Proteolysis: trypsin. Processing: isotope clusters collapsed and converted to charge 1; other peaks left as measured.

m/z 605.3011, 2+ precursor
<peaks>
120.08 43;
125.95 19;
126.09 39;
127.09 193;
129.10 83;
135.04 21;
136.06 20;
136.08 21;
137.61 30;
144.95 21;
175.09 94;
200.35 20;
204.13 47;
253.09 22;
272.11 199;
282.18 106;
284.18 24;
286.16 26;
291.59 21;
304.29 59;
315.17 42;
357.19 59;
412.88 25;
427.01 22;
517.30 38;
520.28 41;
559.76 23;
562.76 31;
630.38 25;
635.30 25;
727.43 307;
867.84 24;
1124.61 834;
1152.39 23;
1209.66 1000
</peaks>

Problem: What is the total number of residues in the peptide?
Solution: Number of residues: 11.

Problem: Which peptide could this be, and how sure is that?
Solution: AMS[+79.9663]LPLALEGK
Confidence: near certain
Next best: none found

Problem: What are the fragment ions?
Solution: 727.43 = y7, 272.11 = b3-H3PO4, 282.18 = int. PLA, 175.09 = a2, 129.10 = y1-H2O, 204.13 = y2, 315.17 = y3-H2O, 517.30 = y5, 630.38 = y6

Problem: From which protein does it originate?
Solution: Vacuolar protein sorting-associated protein 13A (A0A913YRT7), residues 2563 to 2573.

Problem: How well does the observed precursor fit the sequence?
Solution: The m/z should be 605.3011 in theory, so the error is 0.0 ppm.